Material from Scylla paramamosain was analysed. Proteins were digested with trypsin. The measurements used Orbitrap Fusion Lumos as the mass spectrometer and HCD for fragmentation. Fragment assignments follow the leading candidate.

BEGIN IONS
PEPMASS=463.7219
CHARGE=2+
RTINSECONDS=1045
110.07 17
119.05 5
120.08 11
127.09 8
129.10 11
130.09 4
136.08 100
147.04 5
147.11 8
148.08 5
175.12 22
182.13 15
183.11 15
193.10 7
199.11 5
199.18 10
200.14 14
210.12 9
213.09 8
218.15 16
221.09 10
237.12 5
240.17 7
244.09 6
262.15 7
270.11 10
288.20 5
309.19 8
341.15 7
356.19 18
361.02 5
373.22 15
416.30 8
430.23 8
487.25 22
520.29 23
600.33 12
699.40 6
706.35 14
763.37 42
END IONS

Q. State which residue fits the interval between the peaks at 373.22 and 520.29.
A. gap=147.07; residue=phenylalanine (F); residue mass=147.07

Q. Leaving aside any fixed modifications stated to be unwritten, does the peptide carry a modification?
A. Nope.

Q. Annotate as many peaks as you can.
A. 175.12 = y1 +R, 373.22 = y3 +PT, 520.29 = y4 +F, 706.35 = y6 +GE, 763.37 = y7 +G, 221.09 = b2 +YG, 356.19 = y3-NH3, 193.10 = a2, 199.11 = int. PT, 244.09 = int. GGE, 120.08 = imm(F), 136.08 = imm(Y)

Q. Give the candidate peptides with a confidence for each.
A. YGGEFPTR (prob. 99%)

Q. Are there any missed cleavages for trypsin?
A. Zero missed sites.

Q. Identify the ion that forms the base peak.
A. Identity of m/z 136.08: imm(Y) - the immonium ion of tyrosine.

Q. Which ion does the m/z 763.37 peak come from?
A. The peak at m/z 763.37 is y7: the last 7 residues (GGEFPTR), charge 1+.

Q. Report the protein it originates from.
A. Tyrosinase copper-binding domain-containing protein (O3P69_004988, A0AAW0UDF1), residues 277 to 284; the same sequence is also encoded elsewhere (other genes: 3).